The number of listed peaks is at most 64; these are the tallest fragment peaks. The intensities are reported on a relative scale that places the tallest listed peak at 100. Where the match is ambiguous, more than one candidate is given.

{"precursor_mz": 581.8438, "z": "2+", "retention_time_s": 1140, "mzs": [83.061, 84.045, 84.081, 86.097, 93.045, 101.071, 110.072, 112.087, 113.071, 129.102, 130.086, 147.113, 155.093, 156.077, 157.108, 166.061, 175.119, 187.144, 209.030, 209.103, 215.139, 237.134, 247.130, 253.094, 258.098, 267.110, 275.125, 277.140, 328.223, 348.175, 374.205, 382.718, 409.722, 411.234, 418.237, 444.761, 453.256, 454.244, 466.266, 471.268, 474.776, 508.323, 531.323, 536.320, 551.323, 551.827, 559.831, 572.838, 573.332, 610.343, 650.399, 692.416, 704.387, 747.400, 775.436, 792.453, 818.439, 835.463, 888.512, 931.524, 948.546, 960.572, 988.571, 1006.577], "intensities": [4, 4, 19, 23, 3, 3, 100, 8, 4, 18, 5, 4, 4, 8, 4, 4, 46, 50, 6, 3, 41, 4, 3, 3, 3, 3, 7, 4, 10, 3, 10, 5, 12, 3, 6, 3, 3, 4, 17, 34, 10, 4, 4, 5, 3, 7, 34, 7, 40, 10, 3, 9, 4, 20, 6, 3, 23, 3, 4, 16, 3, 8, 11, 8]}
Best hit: TIIAHRPAQR - 0.99
Elemental formula: C50H87N19O13
Monoisotopic mass: 1161.6731 Da
Precursor mass error: -0.0 ppm
Cleavages seen: 7 of 9
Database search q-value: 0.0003
Protein: phosphoenolpyruvate carboxykinase (GTP) (M513_02015, A0A085MIT4)
Residues: 250-259
Order not shown by the fragments: P7-Q9
Labelled peaks: 84.045 is Imm-Q-NH3 | 86.097 is Imm-L/I | 101.071 is Imm-Q | 110.072 is Imm-H | 112.087 is Imm-R-NH3 | 157.108 is y1-H2O+ | 175.119 is y1+ | 187.144 is a2+ | 209.103 is int. AH | 215.139 is b2+ | 328.223 is b3+ | 374.205 is y6-NH3++ | 382.718 is y6++ | 409.722 is y7-NH3++ | 418.237 is y7++ | 453.256 is y4-H2O+ | 454.244 is y4-NH3+ | 466.266 is y8-NH3++ | 471.268 is y4+ | 474.776 is y8++ | 508.323 is a5+ | 531.323 is y9++ | 536.320 is b5+ | 572.838 is parent-H2O++ | 573.332 is parent-NH3++ | 610.343 is y5-NH3+ | 692.416 is b6+ | 747.400 is y6-NH3+ | 818.439 is y7-NH3+ | 835.463 is y7+ | 931.524 is y8-NH3+ | 948.546 is y8+ | 960.572 is a9+ | 988.571 is b9+

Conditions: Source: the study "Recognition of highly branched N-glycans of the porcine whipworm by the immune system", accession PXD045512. organism=Trichuris suis. Digestion was done with trypsin. The data come from Q Exactive.